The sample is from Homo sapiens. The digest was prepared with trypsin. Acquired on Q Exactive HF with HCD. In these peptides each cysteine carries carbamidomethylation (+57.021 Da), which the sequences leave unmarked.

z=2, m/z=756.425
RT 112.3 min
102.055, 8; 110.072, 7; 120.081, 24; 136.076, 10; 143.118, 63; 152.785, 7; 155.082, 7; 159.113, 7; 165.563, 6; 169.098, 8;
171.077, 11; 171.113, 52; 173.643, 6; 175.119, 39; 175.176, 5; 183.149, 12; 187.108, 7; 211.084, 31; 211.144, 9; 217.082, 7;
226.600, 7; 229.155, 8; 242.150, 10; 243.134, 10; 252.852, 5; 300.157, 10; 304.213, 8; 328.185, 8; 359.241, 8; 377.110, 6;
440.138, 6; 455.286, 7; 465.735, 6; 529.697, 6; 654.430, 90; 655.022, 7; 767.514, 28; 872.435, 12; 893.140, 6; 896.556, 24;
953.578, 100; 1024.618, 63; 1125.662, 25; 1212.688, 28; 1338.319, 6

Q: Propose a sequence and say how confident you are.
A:
  GLESTAGEIPVVAIR - 99%

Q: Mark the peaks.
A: immonium E 102.055; a2 143.118; b2 171.113; y1 175.119; internal IP-CO 183.149; internal IP 211.144; internal ES 217.082; internal LE 243.134; b3 300.157; y3 359.241; y6 654.430; y7 767.514; y8 896.556; y9 953.578; y10 1024.618; y11 1125.662; y12 1212.688